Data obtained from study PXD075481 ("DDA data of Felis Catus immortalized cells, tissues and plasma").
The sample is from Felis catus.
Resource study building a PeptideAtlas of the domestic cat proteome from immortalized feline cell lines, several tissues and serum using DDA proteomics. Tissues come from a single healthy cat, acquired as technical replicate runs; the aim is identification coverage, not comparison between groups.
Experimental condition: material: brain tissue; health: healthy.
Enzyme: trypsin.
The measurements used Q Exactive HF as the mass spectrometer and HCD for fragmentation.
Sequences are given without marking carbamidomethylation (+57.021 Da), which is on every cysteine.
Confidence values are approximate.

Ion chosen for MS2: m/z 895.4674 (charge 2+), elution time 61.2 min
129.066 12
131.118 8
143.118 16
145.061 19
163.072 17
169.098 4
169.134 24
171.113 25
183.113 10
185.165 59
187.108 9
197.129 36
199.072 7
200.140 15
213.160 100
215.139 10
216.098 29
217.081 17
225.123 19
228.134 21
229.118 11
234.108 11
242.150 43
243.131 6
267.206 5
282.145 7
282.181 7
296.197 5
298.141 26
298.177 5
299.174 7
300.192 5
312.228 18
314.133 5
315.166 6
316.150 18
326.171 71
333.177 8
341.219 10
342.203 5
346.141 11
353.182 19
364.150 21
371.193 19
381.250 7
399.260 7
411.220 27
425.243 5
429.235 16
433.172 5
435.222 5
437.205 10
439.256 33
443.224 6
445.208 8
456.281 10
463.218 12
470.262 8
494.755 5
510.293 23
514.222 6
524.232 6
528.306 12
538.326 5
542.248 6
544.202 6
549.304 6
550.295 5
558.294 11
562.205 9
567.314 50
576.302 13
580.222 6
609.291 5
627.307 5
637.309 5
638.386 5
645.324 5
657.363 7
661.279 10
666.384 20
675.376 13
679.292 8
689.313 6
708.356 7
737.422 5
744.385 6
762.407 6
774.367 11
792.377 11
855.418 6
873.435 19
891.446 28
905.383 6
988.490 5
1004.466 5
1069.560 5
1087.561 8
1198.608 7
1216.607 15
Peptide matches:
  VLVSEFSEPVELQVAGS | 99%
Modifications: none
Chemical formula: C80H128N18O28
Calculated monoisotopic mass: 1788.9145 Da
Error: +3.2 ppm
Intensity explained: 60%
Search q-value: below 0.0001
Taxon: Felis catus
Order not fixed by the main ion series: V1-L2, L12-Q13, G16-S17
Fragment matches:
145.061	y2-H2O
163.072	y2
185.165	a2
213.160	b2
216.098	y3-H2O
228.134	int VAG
234.108	y3
282.181	int LVS-H2O
298.141	int VSE-H2O
299.174	int QVA
300.192	int LVS
312.228	b3
314.133	int SEP
315.166	y4-H2O
316.150	int VSE
326.171	int EPV
333.177	y4
341.219	int LQV
342.203	int VEL
346.141	int SEF-H2O
353.182	int ELQ-H2O
364.150	int SEF
371.193	int ELQ
381.250	b4-H2O
399.260	b4
429.235	int LVSE
439.256	int PVEL
443.224	y5-H2O
463.218	int VSEF
470.262	int VELQ
510.293	b5-H2O
528.306	b5
567.314	int PVELQ
657.363	b6-H2O
666.384	int PVELQV
675.376	b6
744.385	b7-H2O
762.407	b7
873.435	b8-H2O
891.446	b8
988.490	b9
1069.560	b10-H2O
1087.561	b10
1198.608	b11-H2O
1216.607	b11